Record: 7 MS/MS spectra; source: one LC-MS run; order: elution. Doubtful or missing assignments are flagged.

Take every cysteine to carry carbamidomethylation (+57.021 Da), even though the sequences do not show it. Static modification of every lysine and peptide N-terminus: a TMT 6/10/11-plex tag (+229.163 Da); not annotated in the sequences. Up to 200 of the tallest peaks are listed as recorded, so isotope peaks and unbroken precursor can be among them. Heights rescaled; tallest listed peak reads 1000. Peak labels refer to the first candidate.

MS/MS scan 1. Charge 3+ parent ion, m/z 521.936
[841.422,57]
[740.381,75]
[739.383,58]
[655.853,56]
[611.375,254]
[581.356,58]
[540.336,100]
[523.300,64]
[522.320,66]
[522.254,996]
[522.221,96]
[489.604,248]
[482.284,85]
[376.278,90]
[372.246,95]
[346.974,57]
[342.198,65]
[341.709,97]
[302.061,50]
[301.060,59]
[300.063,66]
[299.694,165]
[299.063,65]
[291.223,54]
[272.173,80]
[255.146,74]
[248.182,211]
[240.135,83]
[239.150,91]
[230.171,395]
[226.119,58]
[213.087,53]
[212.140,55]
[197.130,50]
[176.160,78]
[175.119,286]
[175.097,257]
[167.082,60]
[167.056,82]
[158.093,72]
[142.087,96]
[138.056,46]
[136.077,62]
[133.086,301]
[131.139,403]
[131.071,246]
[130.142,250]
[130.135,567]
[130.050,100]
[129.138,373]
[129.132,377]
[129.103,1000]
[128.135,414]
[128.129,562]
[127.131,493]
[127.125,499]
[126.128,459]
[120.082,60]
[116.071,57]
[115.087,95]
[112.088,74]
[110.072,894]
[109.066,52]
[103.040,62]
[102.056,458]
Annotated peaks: y1+ (175.119); b2+ (372.246); b4+ (540.336); b5+ (611.375); y1-NH3+ (158.093); imm(R-NH3) (112.088); cleaved tag (230.171); reporter ion (126.128); reporter ion (127.125); reporter ion (127.131); reporter ion (128.129); reporter ion (128.135); reporter ion (129.132); reporter ion (129.138); reporter ion (130.135); reporter ion (130.142); reporter ion (131.139)
Candidate sequences: {"AAAPAAAGAGAS(+79.97)RGR": "low"}

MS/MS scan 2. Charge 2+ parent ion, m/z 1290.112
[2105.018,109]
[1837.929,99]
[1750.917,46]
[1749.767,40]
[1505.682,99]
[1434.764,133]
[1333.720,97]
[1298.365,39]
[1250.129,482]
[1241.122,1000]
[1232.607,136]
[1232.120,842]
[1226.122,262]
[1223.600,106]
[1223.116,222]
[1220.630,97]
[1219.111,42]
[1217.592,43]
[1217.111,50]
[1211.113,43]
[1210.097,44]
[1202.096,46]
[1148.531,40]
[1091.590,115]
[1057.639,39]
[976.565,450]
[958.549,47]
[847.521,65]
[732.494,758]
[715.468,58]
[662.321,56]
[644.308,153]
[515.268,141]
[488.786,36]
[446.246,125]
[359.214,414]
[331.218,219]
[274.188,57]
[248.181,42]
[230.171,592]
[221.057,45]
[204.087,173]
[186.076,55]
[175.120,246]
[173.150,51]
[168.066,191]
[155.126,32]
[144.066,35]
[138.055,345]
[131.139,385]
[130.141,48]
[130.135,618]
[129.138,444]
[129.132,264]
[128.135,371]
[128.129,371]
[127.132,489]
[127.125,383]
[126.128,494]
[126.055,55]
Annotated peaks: y1+ (175.120); y2+ (274.188); y4+ (732.494); y5+ (847.521); y6+ (976.565); y7+ (1091.590); y8+ (1220.630); y9+ (1333.720); y10+ (1434.764); y13+ (1750.917); b1+ (359.214); b2+ (446.246); b4+ (662.321); y4-NH3+ (715.468); y6-H2O+ (958.549); b3-H2O+ (515.268); b4-H2O+ (644.308); b9-H3PO4+ (1148.531); b12-H3PO4+ (1505.682); b14-H3PO4+ (1749.767); a1+ (331.218); prec-H3PO4++ (1241.122); cleaved tag (230.171); reporter ion (126.128); reporter ion (127.125); reporter ion (127.132); reporter ion (128.129); reporter ion (128.135); reporter ion (129.132); reporter ion (129.138); reporter ion (130.135); reporter ion (130.141); reporter ion (131.139)
Candidate sequences: {"ESSES(+79.97)TNTTIEDEDTKVR": "moderate", "ESS(+79.97)ESTNTTIEDEDTKVR": "very low"}

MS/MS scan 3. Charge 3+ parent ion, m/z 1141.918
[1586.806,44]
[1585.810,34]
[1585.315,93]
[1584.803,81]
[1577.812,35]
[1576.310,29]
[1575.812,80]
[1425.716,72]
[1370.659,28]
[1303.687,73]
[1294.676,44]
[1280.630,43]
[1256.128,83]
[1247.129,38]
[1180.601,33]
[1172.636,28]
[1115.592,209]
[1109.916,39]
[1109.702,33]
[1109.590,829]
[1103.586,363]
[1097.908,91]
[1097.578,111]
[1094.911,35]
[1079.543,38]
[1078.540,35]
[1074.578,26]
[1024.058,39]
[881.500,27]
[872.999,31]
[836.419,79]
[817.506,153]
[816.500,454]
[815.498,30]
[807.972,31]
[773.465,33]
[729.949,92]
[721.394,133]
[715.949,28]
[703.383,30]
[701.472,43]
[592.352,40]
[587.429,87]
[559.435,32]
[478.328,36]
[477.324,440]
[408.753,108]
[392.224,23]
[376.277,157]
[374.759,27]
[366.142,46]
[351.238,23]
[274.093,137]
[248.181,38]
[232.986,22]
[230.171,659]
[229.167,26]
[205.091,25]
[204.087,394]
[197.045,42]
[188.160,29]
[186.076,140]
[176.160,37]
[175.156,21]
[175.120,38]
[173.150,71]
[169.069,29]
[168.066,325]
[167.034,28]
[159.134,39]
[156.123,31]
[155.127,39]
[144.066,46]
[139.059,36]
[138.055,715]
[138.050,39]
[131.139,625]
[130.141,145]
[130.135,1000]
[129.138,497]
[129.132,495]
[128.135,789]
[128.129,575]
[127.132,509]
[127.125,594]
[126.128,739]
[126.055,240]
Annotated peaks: y1+ (376.277); y2+ (477.324); y3+ (592.352); y4+ (721.394); y5+ (836.419); y7+ (1078.540); b1+ (587.429); b2+ (701.472); b2++ (351.238); b3+ (816.500); b3++ (408.753); b7++ (729.949); b8++ (773.465); b10++ (881.500); y4-H2O+ (703.383); b9-H2O++ (807.972); a1+ (559.435); cleaved tag (230.171); reporter ion (126.128); reporter ion (127.125); reporter ion (127.132); reporter ion (128.129); reporter ion (128.135); reporter ion (129.132); reporter ion (129.138); reporter ion (130.135); reporter ion (130.141); reporter ion (131.139); y2+ M+1 (478.328); b3+ M+1 (817.506); y7+ M+1 (1079.543)
Candidate sequences: {"KNDGVKESSES(+79.97)TNTTIEDEDTK": "very low", "KNDGVKESS(+79.97)ESTNTTIEDEDTK": "very low", "KNDGVKESSEST(+79.97)NTTIEDEDTK": "very low", "KNDGVKESSESTNTT(+79.97)IEDEDTK": "very low"}

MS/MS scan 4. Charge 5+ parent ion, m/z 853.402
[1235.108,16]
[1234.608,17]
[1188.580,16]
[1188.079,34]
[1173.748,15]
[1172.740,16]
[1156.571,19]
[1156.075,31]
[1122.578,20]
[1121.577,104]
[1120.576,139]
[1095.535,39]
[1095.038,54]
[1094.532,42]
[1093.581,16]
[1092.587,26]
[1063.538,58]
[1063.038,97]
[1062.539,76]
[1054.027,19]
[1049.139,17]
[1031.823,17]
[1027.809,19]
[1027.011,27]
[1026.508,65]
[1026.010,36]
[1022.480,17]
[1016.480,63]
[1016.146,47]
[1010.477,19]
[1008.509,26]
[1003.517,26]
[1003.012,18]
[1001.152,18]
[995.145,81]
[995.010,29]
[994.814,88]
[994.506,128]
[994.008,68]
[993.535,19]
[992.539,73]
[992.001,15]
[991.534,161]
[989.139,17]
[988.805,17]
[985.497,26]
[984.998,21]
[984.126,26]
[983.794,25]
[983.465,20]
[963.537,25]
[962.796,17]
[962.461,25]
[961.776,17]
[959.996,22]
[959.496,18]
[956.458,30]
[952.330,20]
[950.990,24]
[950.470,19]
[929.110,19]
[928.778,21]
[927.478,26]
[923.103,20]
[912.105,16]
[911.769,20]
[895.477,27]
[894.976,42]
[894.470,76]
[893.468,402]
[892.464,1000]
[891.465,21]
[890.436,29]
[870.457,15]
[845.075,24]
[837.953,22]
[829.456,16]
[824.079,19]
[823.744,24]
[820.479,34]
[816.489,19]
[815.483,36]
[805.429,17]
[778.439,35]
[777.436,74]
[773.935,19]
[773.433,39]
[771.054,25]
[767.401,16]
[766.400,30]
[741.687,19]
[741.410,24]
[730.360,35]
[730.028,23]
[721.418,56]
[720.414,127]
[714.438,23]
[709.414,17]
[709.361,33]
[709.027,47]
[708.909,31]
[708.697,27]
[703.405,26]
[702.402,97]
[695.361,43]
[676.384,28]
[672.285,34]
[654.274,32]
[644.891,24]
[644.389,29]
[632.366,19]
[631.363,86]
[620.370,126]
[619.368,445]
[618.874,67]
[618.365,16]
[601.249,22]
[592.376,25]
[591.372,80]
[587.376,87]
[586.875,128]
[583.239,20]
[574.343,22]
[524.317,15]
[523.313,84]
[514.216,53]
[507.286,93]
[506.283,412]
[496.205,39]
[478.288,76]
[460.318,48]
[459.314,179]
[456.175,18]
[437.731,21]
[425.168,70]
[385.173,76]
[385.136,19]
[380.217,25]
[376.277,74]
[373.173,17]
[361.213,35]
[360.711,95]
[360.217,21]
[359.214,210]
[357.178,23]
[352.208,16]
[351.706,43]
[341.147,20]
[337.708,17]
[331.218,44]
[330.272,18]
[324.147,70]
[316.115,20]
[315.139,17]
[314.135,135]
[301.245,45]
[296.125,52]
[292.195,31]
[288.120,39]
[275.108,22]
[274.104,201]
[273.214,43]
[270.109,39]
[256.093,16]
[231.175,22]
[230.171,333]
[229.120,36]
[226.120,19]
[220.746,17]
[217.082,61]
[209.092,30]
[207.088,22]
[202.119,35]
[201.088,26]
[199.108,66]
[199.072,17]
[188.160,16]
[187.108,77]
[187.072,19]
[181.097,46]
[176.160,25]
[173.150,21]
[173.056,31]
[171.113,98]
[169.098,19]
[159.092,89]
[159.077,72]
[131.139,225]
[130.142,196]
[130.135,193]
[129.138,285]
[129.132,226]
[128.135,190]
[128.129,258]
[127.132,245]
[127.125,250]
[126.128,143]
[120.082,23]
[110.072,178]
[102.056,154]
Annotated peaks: y1+ (376.277); y2+ (523.313); y4+ (695.361); y5+ (766.400); y7++ (618.874); y8++ (676.384); y10++ (805.429); b1+ (359.214); b2+ (506.283); b3+ (619.368); b4+ (720.414); b5+ (777.436); b6+ (892.464); b7+ (991.534); b8+ (1120.576); y2-CH4SO+ (459.314); y3-CH4SO+ (574.343); y4-CH4SO+ (631.363); y6-CH4SO+ (815.483); y7-CH4SO+ (1172.740); y7-CH4SO++ (586.875); y8-CH4SO++ (644.389); y10-CH4SO++ (773.433); y14-H3PO4++ (1026.010); y15-H3PO4++ (1094.532); b4-H2O+ (702.402); a1+ (331.218); a2+ (478.288); a3+ (591.372); a7+ (963.537); a8+ (1092.587); internal-TG (159.077); internal-PT-CO (171.113); internal-GD (173.056); internal-PT-H2O (181.097); internal-DA (187.072); internal-TD-H2O (199.072); internal-PT (199.108); internal-AE (201.088); internal-TD (217.082); internal-VE (229.120); internal-TGD-H2O (256.093); internal-TDA-H2O (270.109); internal-TGD (274.104); internal-TDA (288.120); internal-PTD-H2O (296.125); internal-PTD (314.135); internal-DAE (316.115); internal-WH (324.147); internal-LAGD (357.178); internal-TGDV (373.173); internal-PTDA (385.173); internal-PTDAE (514.216); internal-PTDAES (601.249); imm(E) (102.056); imm(H) (110.072); imm(F) (120.082); imm(W) (159.092); cleaved tag (230.171); reporter ion (126.128); reporter ion (127.125); reporter ion (127.132); reporter ion (128.129); reporter ion (128.135); reporter ion (129.132); reporter ion (129.138); reporter ion (130.135); reporter ion (130.142); reporter ion (131.139); cleaved tag M+1 (231.175); internal-TGD M+1 (275.108); internal-PTD M+1 (315.139); b1+ M+1 (360.217); y2-CH4SO+ M+1 (460.318); b2+ M+1 (507.286); y2+ M+1 (524.317); y7-CH4SO++ M+1 (587.376); a3+ M+1 (592.376); b3+ M+1 (620.370); y4-CH4SO+ M+1 (632.366); y8-CH4SO++ M+1 (644.891); b4-H2O+ M+1 (703.405); b4+ M+1 (721.418); y5+ M+1 (767.401); y10-CH4SO++ M+1 (773.935); b5+ M+1 (778.439); y6-CH4SO+ M+1 (816.489); b6+ M+1 (893.468); b6+ M+2 (894.470); b6+ M+3 (895.477); b7+ M+1 (992.539); b7+ M+2 (993.535); y14-H3PO4++ M+1 (1026.508); y14-H3PO4++ M+2 (1027.011); a8+ M+1 (1093.581); y15-H3PO4++ M+1 (1095.038); y15-H3PO4++ M+2 (1095.535); b8+ M+1 (1121.577); b8+ M+2 (1122.578); y7-CH4SO+ M+1 (1173.748)
Candidate sequences: {"EFITGDVEPTDAESAWHS(+79.97)ENEEEDKLAGDM(+15.99)K": "high", "EFITGDVEPTDAES(+79.97)AWHSENEEEDKLAGDM(+15.99)K": "very low"}

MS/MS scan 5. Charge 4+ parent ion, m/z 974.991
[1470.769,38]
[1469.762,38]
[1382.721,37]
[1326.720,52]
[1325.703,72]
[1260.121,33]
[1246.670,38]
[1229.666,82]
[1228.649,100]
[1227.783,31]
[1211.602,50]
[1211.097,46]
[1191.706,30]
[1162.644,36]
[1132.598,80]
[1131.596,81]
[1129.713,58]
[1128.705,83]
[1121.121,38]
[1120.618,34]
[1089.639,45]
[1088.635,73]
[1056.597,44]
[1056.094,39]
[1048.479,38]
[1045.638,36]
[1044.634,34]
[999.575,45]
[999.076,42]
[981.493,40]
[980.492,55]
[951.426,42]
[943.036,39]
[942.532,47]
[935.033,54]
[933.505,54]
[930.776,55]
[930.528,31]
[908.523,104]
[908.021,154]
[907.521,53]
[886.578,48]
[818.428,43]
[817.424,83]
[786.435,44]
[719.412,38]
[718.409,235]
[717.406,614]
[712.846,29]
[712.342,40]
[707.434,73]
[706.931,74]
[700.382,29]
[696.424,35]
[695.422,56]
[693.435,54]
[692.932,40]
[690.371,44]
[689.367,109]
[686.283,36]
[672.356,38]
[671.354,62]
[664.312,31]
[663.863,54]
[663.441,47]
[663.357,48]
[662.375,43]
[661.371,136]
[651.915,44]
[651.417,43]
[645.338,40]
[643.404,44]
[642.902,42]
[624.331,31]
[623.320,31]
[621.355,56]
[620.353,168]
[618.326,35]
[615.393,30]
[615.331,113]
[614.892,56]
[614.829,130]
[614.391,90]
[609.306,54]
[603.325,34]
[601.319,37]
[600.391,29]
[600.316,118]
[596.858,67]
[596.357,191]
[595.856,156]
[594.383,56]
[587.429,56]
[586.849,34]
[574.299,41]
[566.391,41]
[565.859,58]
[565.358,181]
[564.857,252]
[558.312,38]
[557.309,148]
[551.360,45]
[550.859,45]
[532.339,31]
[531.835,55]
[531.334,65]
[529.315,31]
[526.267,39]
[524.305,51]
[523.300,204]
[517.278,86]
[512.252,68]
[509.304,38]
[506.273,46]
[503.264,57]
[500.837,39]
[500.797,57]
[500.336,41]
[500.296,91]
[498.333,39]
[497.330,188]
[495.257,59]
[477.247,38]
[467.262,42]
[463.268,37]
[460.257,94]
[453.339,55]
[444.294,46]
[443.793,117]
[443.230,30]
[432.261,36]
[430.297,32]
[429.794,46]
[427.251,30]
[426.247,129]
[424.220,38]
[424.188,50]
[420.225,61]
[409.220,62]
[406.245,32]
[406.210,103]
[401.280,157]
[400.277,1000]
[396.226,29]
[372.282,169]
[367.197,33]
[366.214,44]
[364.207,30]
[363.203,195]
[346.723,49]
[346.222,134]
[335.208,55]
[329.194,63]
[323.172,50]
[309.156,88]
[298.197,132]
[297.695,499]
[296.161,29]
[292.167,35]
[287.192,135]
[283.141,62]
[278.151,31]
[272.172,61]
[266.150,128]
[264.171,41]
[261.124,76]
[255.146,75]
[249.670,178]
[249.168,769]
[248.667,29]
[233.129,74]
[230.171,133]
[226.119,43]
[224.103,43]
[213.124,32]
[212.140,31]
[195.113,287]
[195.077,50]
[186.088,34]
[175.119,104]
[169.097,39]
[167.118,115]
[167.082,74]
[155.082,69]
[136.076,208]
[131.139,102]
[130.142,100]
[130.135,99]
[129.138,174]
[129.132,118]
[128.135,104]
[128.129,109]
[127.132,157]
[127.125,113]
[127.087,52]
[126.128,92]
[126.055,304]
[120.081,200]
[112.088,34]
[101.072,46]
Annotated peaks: y1+ (175.119); y3+ (329.194); y4+ (426.247); y5+ (523.300); y6+ (620.353); y7+ (717.406); y13++ (712.342); b1+ (287.192); b2+ (400.277); b3+ (497.330); b4+ (594.383); b9+ (1088.635); y4-NH3+ (409.220); y5-NH3+ (506.273); y6-NH3+ (603.325); y7-NH3+ (700.382); y8-H3PO4+ (786.435); y9-H3PO4+ (933.505); y11-H3PO4+ (1131.596); y12-H3PO4+ (1228.649); y12-H3PO4++ (614.829); y13-H3PO4+ (1325.703); y13-H3PO4++ (663.357); y14-H3PO4+ (1382.721); y15-H3PO4+ (1469.762); a2+ (372.282); a4+ (566.391); internal-APP (266.150); internal-PPT-H2O (278.151); internal-PPP (292.167); internal-PPT (296.161); internal-PPQ (323.172); internal-APPP (363.203); internal-TAPP (367.197); internal-PPPQ (420.225); internal-PYY (424.188); internal-PPQT (424.220); internal-PPTF (443.230); internal-PPPPA (460.257); internal-PPQTA (495.257); internal-PPPPQ (517.278); internal-PPAPY (526.267); internal-PPPPPA (557.309); internal-PPPPQT (618.326); internal-PPPAPY (623.320); internal-PYYFD (686.283); imm(Q) (101.072); imm(R-NH3) (112.088); imm(F) (120.081); imm(Y) (136.076); cleaved tag (230.171); reporter ion (126.128); reporter ion (127.125); reporter ion (127.132); reporter ion (128.129); reporter ion (128.135); reporter ion (129.132); reporter ion (129.138); reporter ion (130.135); reporter ion (130.142); reporter ion (131.139); internal-APPP M+1 (364.207); b2+ M+1 (401.280); y4+ M+1 (427.251); b3+ M+1 (498.333); y5+ M+1 (524.305); internal-PPPPPA M+1 (558.312); y12-H3PO4++ M+1 (615.331); y6+ M+1 (621.355); y13-H3PO4++ M+1 (663.863); y13++ M+1 (712.846); y7+ M+1 (718.409); y7+ M+2 (719.412); b9+ M+1 (1089.639); y11-H3PO4+ M+1 (1132.598); y15-H3PO4+ M+1 (1470.769)
Candidate sequences: {"GIPPPPQTAPPPPPAPYYFDSGPPPTFS(+79.97)PPPPPGR": "high"}

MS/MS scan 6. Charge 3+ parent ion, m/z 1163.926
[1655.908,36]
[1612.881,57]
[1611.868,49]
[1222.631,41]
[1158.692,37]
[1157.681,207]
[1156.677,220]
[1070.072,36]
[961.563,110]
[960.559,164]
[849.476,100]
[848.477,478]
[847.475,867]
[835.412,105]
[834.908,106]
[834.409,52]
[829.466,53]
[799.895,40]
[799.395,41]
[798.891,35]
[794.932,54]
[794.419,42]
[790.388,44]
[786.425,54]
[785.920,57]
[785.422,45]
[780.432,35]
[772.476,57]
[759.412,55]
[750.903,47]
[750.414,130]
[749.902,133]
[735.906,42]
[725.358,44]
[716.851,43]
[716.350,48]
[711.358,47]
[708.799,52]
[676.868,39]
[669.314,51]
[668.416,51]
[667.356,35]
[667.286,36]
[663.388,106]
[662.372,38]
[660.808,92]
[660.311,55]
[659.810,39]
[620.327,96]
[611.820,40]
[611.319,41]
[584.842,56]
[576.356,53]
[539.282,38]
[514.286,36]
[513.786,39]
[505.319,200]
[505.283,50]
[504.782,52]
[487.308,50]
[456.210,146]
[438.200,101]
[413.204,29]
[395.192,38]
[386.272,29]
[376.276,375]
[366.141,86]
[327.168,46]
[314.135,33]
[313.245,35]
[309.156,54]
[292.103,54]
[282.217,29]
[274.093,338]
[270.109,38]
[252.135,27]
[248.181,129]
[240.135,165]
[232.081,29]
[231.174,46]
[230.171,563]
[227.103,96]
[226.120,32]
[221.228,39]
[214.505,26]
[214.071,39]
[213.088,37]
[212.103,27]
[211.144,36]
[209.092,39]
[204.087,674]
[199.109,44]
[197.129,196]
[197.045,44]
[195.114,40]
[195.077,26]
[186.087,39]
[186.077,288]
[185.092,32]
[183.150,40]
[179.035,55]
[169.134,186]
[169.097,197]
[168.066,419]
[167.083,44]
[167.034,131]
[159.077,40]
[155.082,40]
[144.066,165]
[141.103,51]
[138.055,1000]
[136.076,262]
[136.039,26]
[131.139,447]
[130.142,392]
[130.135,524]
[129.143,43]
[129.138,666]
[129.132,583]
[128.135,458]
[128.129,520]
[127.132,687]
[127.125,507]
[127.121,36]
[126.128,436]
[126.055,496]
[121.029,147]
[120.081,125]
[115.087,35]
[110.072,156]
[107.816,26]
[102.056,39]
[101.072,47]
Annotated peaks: y1+ (376.276); y2+ (505.319); y3+ (576.356); y4+ (663.388); y5+ (750.414); y6+ (847.475); y7+ (960.559); y9+ (1156.677); y14+ (1611.868); b1+ (386.272); y2-H2O+ (487.308); y6-H2O+ (829.466); b4-H3PO4+ (668.416); b8-H3PO4++ (513.786); b10-H2O++ (708.799); b11-H3PO4++ (725.358); b12-H3PO4++ (798.891); b13-H3PO4++ (834.409); internal-PAA (240.135); internal-SEP (314.135); internal-PAAS (327.168); internal-SEPV (413.204); internal-PAASE (456.210); imm(E) (102.056); imm(F) (120.081); cleaved tag (230.171); reporter ion (126.128); reporter ion (127.121); reporter ion (127.125); reporter ion (127.132); reporter ion (128.129); reporter ion (128.135); reporter ion (129.132); reporter ion (129.138); reporter ion (129.143); reporter ion (130.135); reporter ion (130.142); reporter ion (131.139); cleaved tag M+1 (231.174); b8-H3PO4++ M+1 (514.286); b12-H3PO4++ M+1 (799.395); b12-H3PO4++ M+2 (799.895); y6+ M+1 (848.477); y6+ M+2 (849.476); y7+ M+1 (961.563); y9+ M+1 (1157.681); y9+ M+2 (1158.692); y14+ M+1 (1612.881)
Candidate sequences: {"RRGS(+79.97)GSVDET(+79.97)LFALPAASEPVIPSSAEK": "low", "RRGSGS(+79.97)VDET(+79.97)LFALPAASEPVIPSSAEK": "very low", "RRGS(+79.97)GS(+79.97)VDETLFALPAASEPVIPSSAEK": "very low"}

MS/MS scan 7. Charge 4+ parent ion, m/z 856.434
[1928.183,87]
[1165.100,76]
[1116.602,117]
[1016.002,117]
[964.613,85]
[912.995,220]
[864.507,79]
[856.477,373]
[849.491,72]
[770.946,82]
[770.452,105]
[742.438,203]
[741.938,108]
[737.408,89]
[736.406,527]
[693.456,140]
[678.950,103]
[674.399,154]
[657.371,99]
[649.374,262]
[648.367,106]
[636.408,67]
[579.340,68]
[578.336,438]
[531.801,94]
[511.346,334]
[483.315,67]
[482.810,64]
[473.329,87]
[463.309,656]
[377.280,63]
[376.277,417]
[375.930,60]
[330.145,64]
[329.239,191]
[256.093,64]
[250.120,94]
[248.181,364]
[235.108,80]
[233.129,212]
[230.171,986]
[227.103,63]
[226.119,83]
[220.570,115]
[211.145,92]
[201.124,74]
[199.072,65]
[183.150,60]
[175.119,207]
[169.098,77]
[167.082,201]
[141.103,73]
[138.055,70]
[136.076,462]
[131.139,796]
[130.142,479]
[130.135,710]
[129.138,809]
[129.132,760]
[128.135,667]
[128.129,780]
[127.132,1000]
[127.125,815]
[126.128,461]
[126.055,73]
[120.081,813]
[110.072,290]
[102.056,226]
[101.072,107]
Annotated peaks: y1+ (376.277); y2+ (463.309); y3+ (578.336); y4+ (649.374); y5+ (736.406); y6+ (849.491); b1+ (329.239); b7++ (531.801); b11++ (741.938); b12++ (770.452); b3-H3PO4+ (511.346); b7-H3PO4+ (964.613); b7-H3PO4++ (482.810); b10-H3PO4++ (636.408); b15-H3PO4++ (912.995); b19-H3PO4++ (1165.100); internal-PL-CO (183.150); internal-LS (201.124); internal-PL (211.145); imm(E) (102.056); imm(F) (120.081); imm(Y) (136.076); cleaved tag (230.171); reporter ion (126.128); reporter ion (127.125); reporter ion (127.132); reporter ion (128.129); reporter ion (128.135); reporter ion (129.132); reporter ion (129.138); reporter ion (130.135); reporter ion (130.142); reporter ion (131.139); y1+ M+1 (377.280); b7-H3PO4++ M+1 (483.315); y3+ M+1 (579.340); y5+ M+1 (737.408)
Candidate sequences: {"VLS(+79.97)PLRSPPLLGSES(+79.97)PYEDFLSADSK": "moderate", "VLS(+79.97)PLRSPPLLGS(+79.97)ESPYEDFLSADSK": "very low", "VLSPLRS(+79.97)PPLLGSES(+79.97)PYEDFLSADSK": "very low"}

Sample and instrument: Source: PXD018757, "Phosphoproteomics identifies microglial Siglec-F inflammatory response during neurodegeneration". The biological source of the sample is Mus musculus. The sample: method: TMT labelled, phosphopeptide enrichment, LC-MS/MS. Protein digestion was performed with trypsin. The experiment used HCD for fragmentation.